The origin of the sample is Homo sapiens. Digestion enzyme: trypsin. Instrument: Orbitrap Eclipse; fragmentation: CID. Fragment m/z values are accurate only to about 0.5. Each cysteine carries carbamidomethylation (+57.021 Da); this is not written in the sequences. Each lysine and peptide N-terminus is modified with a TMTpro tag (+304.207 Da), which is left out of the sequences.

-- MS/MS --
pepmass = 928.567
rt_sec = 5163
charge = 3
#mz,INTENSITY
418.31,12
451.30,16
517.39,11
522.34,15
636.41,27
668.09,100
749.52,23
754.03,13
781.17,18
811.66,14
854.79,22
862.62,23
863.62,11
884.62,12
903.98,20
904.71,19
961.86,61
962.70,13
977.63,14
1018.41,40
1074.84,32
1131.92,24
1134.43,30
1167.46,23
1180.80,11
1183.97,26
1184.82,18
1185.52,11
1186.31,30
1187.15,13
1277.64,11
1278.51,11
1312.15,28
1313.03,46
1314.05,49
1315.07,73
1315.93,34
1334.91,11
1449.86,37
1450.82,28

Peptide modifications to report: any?
No, none to report.

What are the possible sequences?
LVGGASLKPEFVDIINAK
Match confidence: 99%

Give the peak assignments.
451.30 y1 +K, 522.34 y2 +A, 636.41 y3 +N, 749.52 y4 +I, 862.62 y5 +I, 977.63 y6 +D, 1449.86 y10, 1134.43 y16++, 1183.97 y17++ +V, 418.31 b1 +L, 517.39 b2 +V, 1334.91 b8, 668.09 b8++, 781.17 b10++ +PE, 854.79 b11++ +F, 903.98 b12++ +V, 961.86 b13++ +D, 1018.41 b14++ +I, 1074.84 b15++ +I, 1131.92 b16++ +N, 1167.46 b17++ +A, 884.62 b7-H2O, 863.62 y5 iso1, 1450.82 y10 iso1

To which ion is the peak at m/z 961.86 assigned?
m/z 961.86, ion b13++, the first 13 residues (LVGGASLKPEFVD), charge 2+.

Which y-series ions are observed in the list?
y1, y2, y3, y4, y5, y6, y10, y16 and y17.